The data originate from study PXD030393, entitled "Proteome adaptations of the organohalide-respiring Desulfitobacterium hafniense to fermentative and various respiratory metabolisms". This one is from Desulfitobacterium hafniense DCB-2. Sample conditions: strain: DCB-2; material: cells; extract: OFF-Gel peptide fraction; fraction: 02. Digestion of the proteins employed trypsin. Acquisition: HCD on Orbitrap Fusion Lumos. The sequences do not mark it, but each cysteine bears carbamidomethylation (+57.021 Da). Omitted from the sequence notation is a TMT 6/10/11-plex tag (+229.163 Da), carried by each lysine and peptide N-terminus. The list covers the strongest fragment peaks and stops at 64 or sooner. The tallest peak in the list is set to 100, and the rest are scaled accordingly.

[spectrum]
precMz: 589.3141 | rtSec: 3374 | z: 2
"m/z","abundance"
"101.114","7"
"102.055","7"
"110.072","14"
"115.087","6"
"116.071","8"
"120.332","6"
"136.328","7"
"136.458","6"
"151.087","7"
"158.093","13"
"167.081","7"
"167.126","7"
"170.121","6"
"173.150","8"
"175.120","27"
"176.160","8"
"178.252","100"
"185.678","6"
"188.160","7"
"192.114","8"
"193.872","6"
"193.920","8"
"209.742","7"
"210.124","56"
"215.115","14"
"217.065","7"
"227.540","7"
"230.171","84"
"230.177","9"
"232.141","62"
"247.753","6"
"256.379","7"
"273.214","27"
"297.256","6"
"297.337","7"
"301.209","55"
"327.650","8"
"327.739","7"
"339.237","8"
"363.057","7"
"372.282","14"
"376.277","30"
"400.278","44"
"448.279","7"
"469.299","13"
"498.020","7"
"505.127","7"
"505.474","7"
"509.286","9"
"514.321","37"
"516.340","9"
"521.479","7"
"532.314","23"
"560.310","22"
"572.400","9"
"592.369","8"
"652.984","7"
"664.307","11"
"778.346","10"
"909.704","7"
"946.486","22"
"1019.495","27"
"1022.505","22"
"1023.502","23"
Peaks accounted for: y_1 +R at 175.120 | y_2 +G at 232.141 | y_6 at 664.307 | y_7 +N at 778.346 | b_1 +A at 301.209 | b_2 +V at 400.278 | b_3 +N at 514.321 | b_7 at 946.486 | y_1-17 at 158.093 | y_2-17 at 215.115 | a_1 at 273.214 | a_2 at 372.282 | tag ion at 230.171
First choice: AVNPYGDGR (prob. 98%)
Calculated mass: 1176.6090 Da
Error: +3.9 ppm
Intensity explained: 40%
Protein match: UDP-N-acetylglucosamine 2-epimerase (non-hydrolyzing) (Dhaf_4822, B8FZ65)
Species: Desulfitobacterium hafniense
Residues the ladder does not order: P4-D7